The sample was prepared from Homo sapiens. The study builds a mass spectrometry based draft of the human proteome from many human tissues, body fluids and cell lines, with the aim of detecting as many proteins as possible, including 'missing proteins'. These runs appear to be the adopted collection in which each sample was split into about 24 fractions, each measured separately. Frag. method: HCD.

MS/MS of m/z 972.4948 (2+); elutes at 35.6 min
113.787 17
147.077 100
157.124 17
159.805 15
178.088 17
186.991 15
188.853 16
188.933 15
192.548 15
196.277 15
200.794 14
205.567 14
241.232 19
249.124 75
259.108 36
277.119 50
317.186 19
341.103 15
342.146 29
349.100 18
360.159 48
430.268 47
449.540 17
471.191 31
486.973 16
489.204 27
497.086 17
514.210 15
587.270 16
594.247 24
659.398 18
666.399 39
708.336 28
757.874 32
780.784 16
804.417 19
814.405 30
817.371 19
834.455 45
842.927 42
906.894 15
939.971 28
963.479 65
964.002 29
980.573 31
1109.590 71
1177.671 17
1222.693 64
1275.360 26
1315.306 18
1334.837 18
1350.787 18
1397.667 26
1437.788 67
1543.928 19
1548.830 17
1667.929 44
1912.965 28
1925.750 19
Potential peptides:
1. EFTESQLQ[Deamidated]EGKHVIGLQ	99%
Monoisotopic mass: 1942.9636 Da | Precursor neutral mass: 1942.975 Da | Residues the ladder does not order: E1-F2, T3-E4, E9-K11
Interpreted peaks:
113.787 17 none
147.077 100 y(1)
157.124 17 none
159.805 15 none
178.088 17 none
186.991 15 none
188.853 16 none
188.933 15 none
192.548 15 none
196.277 15 none
200.794 14 none
205.567 14 none
241.232 19 none
249.124 75 a(2)
259.108 36 b(2)-H2O
277.119 50 b(2)
317.186 19 y(3)
341.103 15 none
342.146 29 none
349.100 18 none
360.159 48 b(3)-H2O
430.268 47 y(4)
449.540 17 none
471.191 31 none
486.973 16 none
489.204 27 b(4)-H2O
497.086 17 none
514.210 15 none
587.270 16 none
594.247 24 b(5)
659.398 18 none
666.399 39 y(6)
708.336 28 b(12)++
757.874 32 b(13)++
780.784 16 none
804.417 19 none
814.405 30 b(14)++
817.371 19 b(7)-H2O
834.455 45 y(15)++
842.927 42 b(15)++
906.894 15 none
939.971 28 none
963.479 65 precursor-H2O++
964.002 29 precursor-NH3++
980.573 31 y(9)
1109.590 71 y(10)
1177.671 17 none
1222.693 64 y(11)
1275.360 26 none
1315.306 18 none
1334.837 18 none
1350.787 18 none
1397.667 26 b(12)-H2O
1437.788 67 y(13)
1543.928 19 none
1548.830 17 y(14)-H2O
1667.929 44 none
1912.965 28 none
1925.750 19 none